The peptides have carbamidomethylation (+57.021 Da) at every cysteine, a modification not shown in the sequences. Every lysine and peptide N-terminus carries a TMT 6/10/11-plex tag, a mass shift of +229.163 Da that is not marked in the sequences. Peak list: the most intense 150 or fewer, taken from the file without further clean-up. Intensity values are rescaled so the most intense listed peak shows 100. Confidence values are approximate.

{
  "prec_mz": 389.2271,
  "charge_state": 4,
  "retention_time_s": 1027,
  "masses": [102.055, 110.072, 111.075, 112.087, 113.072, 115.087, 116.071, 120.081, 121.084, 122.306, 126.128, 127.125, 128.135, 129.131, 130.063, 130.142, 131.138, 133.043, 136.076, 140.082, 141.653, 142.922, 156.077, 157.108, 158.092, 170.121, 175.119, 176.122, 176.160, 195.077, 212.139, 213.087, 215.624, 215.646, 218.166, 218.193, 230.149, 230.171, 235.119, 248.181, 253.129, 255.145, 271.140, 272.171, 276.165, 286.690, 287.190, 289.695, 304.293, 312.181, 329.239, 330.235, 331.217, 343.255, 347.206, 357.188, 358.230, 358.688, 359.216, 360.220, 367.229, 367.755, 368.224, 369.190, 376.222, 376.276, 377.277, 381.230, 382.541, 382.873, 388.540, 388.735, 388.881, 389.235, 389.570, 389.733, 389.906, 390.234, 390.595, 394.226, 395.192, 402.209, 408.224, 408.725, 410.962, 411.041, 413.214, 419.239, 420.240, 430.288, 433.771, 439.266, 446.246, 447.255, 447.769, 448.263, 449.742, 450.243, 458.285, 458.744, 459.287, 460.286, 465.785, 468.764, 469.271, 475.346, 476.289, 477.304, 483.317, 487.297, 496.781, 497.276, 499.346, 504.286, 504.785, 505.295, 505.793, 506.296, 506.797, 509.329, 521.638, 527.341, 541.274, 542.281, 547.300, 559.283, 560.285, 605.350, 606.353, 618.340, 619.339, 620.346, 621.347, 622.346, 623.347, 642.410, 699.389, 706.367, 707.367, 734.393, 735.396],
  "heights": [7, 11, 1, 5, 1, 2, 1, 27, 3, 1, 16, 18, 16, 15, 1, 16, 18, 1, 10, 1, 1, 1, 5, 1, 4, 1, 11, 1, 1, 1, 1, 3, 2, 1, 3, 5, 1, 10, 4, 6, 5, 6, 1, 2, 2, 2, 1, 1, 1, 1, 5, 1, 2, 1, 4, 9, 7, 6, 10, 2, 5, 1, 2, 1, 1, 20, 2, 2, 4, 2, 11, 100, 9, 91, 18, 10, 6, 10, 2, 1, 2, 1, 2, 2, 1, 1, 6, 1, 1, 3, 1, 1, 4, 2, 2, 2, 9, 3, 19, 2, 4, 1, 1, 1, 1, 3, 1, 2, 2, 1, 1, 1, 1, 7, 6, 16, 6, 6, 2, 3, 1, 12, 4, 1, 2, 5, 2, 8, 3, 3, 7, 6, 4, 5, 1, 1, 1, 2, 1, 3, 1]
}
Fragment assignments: 110.072 [immonium H], 111.075 [immonium H isotope], 126.128 [tag reporter], 127.125 [tag reporter], 128.135 [tag reporter], 129.131 [tag reporter], 130.142 [tag reporter], 131.138 [tag reporter], 136.076 [immonium Y], 230.171 [intact tag], 358.688 [b4 2+], 367.229 [b1], 376.276 [y1], 377.277 [y1 isotope], 408.224 [b5 2+], 408.725 [b5 2+ isotope], 449.742 [b6-H2O 2+], 450.243 [b6-H2O 2+ isotope], 458.744 [b6 2+], 468.764 [y6-NH3 2+], 475.346 [y2], 476.289 [a2], 504.286 [b2]
Top hit: HHPDVTYVK - 99%
PTMs: only the fixed ones | Molecular formula: C66[13C]8H114N16[15N]2O18 | Monoisotopic mass: 1552.8768 Da | Error: +1.6 ppm | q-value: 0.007 | Taxon: Rattus norvegicus | Precursor neutral mass: 1552.879 Da | Residues the ladder does not order: P3-D4

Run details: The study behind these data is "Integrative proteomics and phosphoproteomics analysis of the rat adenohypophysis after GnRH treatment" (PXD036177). Sample species: Rattus norvegicus. Sample details: material: adenohypophysis; multiplexed conditions: negative control and GnRH (gonadorelin) treated. The digestion used trypsin. Instrument: Q Exactive HF; fragmentation: HCD.